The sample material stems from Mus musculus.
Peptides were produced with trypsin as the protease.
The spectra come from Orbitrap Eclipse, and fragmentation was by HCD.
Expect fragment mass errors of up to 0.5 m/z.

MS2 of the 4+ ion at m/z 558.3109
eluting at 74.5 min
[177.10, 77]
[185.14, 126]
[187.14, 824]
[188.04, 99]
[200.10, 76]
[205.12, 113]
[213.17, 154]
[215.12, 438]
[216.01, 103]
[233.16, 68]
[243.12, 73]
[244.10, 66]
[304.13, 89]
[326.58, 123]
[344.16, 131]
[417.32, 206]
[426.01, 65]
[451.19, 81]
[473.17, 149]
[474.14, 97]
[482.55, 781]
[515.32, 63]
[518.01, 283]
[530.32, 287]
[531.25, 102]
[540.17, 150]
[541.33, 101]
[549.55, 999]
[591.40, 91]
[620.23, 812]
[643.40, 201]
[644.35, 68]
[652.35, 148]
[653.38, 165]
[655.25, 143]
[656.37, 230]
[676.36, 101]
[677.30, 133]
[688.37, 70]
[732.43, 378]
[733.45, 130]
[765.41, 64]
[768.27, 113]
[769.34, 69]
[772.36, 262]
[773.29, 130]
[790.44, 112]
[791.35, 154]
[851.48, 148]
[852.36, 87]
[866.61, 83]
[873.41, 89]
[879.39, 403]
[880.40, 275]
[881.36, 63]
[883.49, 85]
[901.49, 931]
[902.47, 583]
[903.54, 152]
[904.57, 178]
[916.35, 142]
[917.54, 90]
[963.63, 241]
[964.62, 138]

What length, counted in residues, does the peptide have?
A total of 20 residues.

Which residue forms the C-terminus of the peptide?
R = arginine.

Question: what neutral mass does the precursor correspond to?
2229.214 Da, i.e. (m/z − 1.00728) × 4.

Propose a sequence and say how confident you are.
RFLNSGGFIGFAPTIHQIVR (very strong, 99%)

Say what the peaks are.
515.32,y4
652.35,y5
765.41,y6
866.61,y7
963.63,y8
482.55,y8++
518.01,y9++
591.40,y10++
620.23,y11++
676.36,y12++
643.40,y18+++
304.13,b2
417.32,b3
732.43,b7
879.39,b8
851.48,a8
880.40,b8 isotope
964.62,y8 isotope

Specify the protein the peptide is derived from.
Multifunctional procollagen lysine hydroxylase and glycosyltransferase LH3 (Plod3, Q9R0E1), residues 165 to 184.

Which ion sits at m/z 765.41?
That peak, m/z 765.41, is y6: the last 6 residues (IHQIVR), charge 1+.

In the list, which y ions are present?
y4, y5, y6, y7, y8, y9, y10, y11, y12 and y18.